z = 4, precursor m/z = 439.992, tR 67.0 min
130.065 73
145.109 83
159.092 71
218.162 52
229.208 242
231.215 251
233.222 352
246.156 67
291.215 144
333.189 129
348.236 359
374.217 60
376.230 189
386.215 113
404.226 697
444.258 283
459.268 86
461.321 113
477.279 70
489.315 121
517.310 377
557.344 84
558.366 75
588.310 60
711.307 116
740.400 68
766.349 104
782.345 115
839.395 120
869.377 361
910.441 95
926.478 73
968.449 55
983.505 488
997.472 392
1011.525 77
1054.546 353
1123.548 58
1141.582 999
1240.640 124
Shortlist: {"[iTRAQ4plex]-TSALVSAGWLQEGK[iTRAQ4plex] and a sodium ion in place of a proton (+21.982 Da), position not fixed by the fragments": "strong"}
Precursor neutral mass: 1755.939 Da
Ion assignments: 145.11 is cleaved tag | 159.09 is Imm-W | 218.16 is a1 | 246.16 is b1 | 291.22 is y1 | 333.19 is b2 | 348.24 is y2 | 376.23 is a3 | 386.22 is b3-H2O | 404.23 is b3 | 489.32 is a4 | 517.31 is b4 | 740.40 is y5 | 926.48 is y6 | 983.51 is y7 | 1054.55 is y8 | 1141.58 is y9 | 1240.64 is y10

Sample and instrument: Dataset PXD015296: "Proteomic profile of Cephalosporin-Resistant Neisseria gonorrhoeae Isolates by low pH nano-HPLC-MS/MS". The sample material stems from Neisseria gonorrhoeae. Sample details: material: cells; medium: GC agar; time: 20 h growth; extract: whole-cell lysate, tryptic peptides; itraq channels: reference strain ATCC 49226 (114) and three cephalosporin-resistant clinical isolates (115, 116, 117). Cleavage enzyme: trypsin. Recorded on Q Exactive.